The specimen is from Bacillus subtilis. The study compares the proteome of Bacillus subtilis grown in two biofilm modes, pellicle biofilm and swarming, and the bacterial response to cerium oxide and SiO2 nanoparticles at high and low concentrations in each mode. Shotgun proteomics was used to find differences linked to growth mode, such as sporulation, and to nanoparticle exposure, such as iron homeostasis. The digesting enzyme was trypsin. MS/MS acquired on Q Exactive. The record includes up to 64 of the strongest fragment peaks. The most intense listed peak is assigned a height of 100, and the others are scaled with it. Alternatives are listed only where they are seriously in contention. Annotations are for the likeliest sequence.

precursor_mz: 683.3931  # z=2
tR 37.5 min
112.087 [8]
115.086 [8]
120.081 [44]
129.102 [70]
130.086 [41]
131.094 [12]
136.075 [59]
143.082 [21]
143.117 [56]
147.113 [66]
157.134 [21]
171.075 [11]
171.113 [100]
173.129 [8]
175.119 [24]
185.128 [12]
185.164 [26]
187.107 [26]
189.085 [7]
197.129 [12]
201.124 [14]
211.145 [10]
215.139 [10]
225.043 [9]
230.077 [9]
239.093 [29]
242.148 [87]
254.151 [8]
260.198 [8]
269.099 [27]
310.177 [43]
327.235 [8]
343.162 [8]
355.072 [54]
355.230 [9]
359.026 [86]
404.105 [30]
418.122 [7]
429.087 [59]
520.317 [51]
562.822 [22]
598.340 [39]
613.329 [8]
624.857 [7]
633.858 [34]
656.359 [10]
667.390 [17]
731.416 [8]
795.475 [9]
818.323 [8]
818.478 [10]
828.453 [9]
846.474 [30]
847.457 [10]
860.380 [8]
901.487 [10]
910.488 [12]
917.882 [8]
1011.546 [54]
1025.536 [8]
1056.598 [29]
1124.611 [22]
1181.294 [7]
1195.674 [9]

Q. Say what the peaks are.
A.
mz,ion
147.113,y1 +K
310.177,y2 +Y
520.317,y4 +PL
667.390,y5 +F
795.475,y6 +K
1011.546,y8 +TD
562.822,y9++ +L
1195.674,y10 +A
598.340,y10++
633.858,y11++ +A
171.113,b2 +VA
242.148,b3 +A
355.230,b4 +L
846.474,b8
1056.598,b10 +PL
129.102,y1-H2O
130.086,y1-NH3
624.857,y11-H2O++
828.453,b8-H2O
143.117,a2
818.478,a8
115.086,int AA-CO
143.082,int AA
157.134,int AL-CO
185.128,int AL
197.129,int LT-H2O
211.145,int PL
215.139,int LT
120.081,F immonium
136.075,Y immonium

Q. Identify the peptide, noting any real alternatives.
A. {"VAALTDKFPLYK": "99%"}

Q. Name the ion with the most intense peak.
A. The peak at m/z 171.113 is assigned to b2, which represents the first 2 residues (VA), charge 1+.

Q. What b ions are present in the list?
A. b2, b3, b4, b8 and b10.